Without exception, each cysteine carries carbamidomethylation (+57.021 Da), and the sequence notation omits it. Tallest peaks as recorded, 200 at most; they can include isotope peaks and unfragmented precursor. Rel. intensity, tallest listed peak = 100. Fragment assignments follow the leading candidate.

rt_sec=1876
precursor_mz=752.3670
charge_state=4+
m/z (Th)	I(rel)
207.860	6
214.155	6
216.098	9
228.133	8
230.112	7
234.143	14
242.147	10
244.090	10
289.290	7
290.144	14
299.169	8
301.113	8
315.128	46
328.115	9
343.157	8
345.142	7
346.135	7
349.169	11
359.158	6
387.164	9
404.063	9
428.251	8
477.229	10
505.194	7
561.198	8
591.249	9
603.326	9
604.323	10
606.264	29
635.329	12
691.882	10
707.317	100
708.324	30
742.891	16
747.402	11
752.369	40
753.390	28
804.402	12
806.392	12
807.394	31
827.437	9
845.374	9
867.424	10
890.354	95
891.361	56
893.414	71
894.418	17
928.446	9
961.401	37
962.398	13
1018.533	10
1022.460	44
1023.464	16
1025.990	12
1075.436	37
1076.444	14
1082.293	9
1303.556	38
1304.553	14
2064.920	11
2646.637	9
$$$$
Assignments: 234.14 is y2, 349.17 is y3, 477.23 is y4, 606.26 is y5, 707.32 is y6, 806.39 is y7, 893.41 is y8, 1022.46 is y9, 428.25 is b4, 635.33 is b11 2+, 691.88 is b12 2+, 928.45 is b17 2+, 230.11 is y4-H2O 2+, 747.40 is b13-NH3 2+, 299.17 is internal NAL, 301.11 is internal DNA, 346.14 is internal SGNS, 359.16 is internal TEQ, 387.16 is internal QSGN, 708.32 is y6 isotope, 807.39 is y7 isotope, 894.42 is y8 isotope, 1023.46 is y9 isotope
Suggested sequence: EAKVQWKVDNALQSGNSQESVTEQDSK as its M+1 isotope
Posterior probability: 0.90
Calculated mass: 3004.4374 Da

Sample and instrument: Sample organism: Homo sapiens. Recorded for this sample: material: urine; method: MStern blot, Q Exactive, 75 min gradient, DDA. The proteins underwent trypsin digestion. For these spectra the fragmentation method was HCD.